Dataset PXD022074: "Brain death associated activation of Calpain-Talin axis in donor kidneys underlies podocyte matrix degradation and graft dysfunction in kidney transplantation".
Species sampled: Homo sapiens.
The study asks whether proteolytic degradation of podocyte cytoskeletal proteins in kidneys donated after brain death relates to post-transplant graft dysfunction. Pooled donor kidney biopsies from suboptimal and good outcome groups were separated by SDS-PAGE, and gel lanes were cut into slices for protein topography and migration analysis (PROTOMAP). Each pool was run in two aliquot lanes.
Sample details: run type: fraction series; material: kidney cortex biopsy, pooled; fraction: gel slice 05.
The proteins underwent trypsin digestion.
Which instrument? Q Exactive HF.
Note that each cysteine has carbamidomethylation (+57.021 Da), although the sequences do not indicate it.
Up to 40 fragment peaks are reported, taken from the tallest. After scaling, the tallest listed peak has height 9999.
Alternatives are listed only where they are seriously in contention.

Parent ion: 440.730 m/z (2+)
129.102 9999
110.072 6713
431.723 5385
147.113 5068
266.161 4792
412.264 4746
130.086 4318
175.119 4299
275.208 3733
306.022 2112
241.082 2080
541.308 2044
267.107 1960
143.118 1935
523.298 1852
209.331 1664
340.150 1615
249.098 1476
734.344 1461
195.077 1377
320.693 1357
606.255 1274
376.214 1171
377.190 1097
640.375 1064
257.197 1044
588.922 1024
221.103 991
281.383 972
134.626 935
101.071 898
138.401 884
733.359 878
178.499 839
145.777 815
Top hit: (-17.03)-QEVEHKK
Confidence: high
Formula: C38H61N11O13 | Intensity explained: 76% | Bond coverage: 5 of 6 | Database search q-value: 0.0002 | Protein: Myosin-11 (MYH11, P35749) | Position in protein: 1248-1254 | Organism: Homo sapiens | Order not shown by the fragments: Q1-E2
Ions assigned: y1-H2O (129.102) | imm(H) (110.072) | prec-H2O^2 (431.723) | y1 (147.113) | int. HK (266.161) | y3 (412.264) | y1-NH3 (130.086) | y2 (275.208) | b2 (241.082) | y4 (541.308) | int. EH (267.107) | y4-H2O (523.298) | b3 (340.150) | int. EH-H2O (249.098) | b6 (734.344) | y5^2 (320.693) | b5 (606.255) | y6-H2O^2 (376.214) | y5 (640.375) | y2-H2O (257.197) | imm(Q) (101.071)